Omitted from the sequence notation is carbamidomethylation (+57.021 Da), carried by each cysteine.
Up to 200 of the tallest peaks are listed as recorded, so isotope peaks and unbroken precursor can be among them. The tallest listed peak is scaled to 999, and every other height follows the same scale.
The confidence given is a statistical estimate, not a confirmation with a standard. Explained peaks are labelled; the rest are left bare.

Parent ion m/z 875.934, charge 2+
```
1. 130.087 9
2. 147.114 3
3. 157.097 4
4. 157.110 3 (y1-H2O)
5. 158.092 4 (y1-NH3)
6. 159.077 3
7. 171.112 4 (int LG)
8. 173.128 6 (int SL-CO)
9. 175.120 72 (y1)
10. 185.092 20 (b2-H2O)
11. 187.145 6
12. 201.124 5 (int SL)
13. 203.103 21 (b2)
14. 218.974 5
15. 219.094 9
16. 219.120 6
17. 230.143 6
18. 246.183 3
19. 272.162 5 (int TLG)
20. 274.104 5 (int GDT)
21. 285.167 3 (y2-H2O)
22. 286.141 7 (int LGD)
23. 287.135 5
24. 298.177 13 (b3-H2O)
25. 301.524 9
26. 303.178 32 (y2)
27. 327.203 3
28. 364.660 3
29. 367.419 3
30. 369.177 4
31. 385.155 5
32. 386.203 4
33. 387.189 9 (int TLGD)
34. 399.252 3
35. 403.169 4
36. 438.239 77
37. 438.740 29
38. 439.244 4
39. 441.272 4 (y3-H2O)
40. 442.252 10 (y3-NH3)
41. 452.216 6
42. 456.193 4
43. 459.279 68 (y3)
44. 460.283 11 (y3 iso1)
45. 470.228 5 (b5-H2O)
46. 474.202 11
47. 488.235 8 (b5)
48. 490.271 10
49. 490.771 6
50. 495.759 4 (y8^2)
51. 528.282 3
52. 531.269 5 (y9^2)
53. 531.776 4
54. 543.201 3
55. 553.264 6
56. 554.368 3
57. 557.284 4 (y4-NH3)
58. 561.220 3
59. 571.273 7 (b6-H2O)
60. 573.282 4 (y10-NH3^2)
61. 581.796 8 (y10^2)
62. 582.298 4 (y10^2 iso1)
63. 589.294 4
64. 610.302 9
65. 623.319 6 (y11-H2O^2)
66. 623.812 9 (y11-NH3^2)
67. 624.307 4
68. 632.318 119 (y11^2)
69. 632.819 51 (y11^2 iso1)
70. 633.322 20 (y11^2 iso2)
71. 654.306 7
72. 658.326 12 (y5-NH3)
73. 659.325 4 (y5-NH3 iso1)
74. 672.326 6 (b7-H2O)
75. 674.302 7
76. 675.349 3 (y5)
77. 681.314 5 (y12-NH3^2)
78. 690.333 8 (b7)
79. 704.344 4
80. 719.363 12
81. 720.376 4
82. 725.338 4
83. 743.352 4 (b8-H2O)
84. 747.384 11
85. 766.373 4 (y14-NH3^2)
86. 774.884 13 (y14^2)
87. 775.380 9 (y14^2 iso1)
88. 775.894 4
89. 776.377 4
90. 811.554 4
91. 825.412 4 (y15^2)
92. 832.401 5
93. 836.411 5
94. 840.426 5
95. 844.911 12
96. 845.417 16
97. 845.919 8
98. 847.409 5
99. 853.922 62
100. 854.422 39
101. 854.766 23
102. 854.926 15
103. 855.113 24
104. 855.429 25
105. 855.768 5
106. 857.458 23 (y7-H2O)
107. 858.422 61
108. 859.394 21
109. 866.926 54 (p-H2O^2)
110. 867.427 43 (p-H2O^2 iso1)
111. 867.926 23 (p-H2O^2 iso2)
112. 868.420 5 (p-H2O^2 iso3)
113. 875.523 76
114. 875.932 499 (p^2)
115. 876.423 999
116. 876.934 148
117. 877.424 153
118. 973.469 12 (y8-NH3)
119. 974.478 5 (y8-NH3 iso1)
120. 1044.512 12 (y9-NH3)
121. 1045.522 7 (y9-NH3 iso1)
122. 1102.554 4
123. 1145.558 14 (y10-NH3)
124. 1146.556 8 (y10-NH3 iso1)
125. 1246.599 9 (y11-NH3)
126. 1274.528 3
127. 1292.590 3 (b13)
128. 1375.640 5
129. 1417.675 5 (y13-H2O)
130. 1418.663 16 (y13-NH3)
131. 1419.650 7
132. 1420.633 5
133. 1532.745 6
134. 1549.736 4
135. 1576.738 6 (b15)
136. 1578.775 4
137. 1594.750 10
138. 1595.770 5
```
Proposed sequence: TTLGDTTADSLTDRQR 99%
Monoisotopic mass: 1749.8493 Da; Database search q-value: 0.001; Protein: UPF0182 protein OGH68_24340 (OGH68_24340, A0ABY6II32); Species: Streptomyces peucetius; Observed mass: 1749.853 Da

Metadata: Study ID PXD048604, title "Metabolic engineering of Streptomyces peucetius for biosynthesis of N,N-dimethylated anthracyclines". Organism: Streptomyces peucetius subsp. caesius. Proteins were digested with trypsin. Spectra were recorded on Q Exactive HF using HCD fragmentation.